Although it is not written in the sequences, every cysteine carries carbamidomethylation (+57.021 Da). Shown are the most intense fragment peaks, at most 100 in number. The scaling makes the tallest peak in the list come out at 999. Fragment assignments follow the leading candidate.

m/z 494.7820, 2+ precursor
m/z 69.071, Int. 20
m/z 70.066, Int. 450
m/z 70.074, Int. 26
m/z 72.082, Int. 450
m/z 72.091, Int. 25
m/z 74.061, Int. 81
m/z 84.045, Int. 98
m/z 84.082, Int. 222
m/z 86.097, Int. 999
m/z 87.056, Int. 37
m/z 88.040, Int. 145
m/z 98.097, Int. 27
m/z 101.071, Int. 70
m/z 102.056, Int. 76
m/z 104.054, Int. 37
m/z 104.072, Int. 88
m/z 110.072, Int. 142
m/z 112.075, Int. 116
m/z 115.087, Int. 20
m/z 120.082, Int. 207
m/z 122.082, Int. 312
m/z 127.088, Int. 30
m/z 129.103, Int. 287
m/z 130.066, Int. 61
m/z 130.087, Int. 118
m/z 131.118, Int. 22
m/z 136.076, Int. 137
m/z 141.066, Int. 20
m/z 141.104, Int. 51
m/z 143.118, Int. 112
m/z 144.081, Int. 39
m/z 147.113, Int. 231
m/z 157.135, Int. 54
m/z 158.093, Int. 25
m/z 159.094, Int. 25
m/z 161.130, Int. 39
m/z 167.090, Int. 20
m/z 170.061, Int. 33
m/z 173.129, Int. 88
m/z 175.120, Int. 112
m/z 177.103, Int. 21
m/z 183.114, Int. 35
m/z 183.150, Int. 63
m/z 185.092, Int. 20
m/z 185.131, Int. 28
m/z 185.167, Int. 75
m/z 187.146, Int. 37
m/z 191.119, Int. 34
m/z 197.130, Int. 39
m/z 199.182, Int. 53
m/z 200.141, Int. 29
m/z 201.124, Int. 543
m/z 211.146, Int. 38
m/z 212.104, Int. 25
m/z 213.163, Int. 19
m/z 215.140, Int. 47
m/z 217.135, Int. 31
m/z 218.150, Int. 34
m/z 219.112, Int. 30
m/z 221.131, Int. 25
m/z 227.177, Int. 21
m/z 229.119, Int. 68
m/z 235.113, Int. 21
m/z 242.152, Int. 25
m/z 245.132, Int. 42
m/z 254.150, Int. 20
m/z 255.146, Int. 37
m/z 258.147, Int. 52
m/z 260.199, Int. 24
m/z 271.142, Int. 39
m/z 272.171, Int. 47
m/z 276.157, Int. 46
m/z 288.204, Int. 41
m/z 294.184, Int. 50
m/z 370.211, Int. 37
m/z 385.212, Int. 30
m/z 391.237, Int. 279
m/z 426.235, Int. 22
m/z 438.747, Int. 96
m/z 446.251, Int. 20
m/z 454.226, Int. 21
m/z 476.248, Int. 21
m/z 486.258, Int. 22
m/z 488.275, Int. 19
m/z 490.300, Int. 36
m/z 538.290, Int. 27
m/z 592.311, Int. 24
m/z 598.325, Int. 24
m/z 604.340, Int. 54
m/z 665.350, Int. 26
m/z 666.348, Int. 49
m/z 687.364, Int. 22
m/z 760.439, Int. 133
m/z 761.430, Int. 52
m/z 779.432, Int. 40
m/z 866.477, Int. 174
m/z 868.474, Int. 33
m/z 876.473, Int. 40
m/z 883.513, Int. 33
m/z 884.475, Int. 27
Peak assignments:
* 147.113 = y1
* 294.184 = y2
* 391.237 = y3
* 490.300 = y4
* 604.340 = y5
* 760.439 = y6
* 229.119 = b2
* 385.212 = b3
* 598.325 = b5
* 129.103 = y1-18
* 130.087 = y1-17
* 88.040 = a1
* 201.124 = a2
* 486.258 = precursor-17^2
* 197.130 = int(VP)
* 217.135 = int(PF-28)
* 245.132 = int(PF)
* 271.142 = int(K(+27.99)N)
* 370.211 = int(K(+27.99)NV)
* 70.066 = imm(P)
* 72.082 = imm(V)
* 84.082 = imm(K-17)
* 86.097 = imm(L/I)
* 87.056 = imm(N)
* 120.082 = imm(F)
Match: DIK(+27.99)NVPFK - 90%
Modified residues: formylation on K3 | Elemental formula: C46H73N11O13 | Precursor mass error: +10.6 ppm | Bonds covered: 6 of 7 | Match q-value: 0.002 | From protein: Stress-70 protein, mitochondrial (HSPA9, P38646)

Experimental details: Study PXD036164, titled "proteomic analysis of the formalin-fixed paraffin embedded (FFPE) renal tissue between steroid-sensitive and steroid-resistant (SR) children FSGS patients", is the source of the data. Sample: Homo sapiens. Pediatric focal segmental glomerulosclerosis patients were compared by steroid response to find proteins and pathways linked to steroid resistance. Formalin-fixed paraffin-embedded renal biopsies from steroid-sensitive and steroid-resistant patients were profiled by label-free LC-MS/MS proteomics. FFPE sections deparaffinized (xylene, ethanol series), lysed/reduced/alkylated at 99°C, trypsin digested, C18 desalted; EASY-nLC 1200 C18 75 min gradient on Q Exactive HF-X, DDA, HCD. Peptides were generated by digestion with trypsin. The fragmentation method was HCD.